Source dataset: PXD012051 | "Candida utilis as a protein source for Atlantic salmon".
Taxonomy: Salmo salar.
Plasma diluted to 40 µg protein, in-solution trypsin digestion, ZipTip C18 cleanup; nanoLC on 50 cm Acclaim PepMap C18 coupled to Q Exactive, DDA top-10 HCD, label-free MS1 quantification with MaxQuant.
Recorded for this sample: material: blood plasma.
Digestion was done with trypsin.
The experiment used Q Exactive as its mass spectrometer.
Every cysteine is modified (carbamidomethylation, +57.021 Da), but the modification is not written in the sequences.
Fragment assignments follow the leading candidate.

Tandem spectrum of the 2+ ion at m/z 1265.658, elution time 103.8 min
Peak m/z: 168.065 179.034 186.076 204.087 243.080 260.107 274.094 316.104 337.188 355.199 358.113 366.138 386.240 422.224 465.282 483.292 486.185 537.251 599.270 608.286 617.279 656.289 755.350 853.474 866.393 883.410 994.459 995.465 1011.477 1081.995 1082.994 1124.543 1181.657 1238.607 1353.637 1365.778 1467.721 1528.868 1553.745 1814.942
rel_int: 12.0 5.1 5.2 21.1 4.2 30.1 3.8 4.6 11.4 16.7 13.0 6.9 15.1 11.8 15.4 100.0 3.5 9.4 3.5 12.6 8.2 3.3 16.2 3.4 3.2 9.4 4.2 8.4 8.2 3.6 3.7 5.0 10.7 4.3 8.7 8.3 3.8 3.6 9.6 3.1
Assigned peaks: 386.24 y4; 483.29 y5; 853.47 y8; 1181.66 y11; 1365.78 y13; 1814.94 y17; 617.28 b6; 599.27 b6-18; 337.19 int(PPAA)
Top hit: ITESADVASQYAISLQEQLPPAAK, probability 45% or ITESADVASQYAISIQEQLPPAAK, probability 45%
The sequence fits with Ile and with Leu.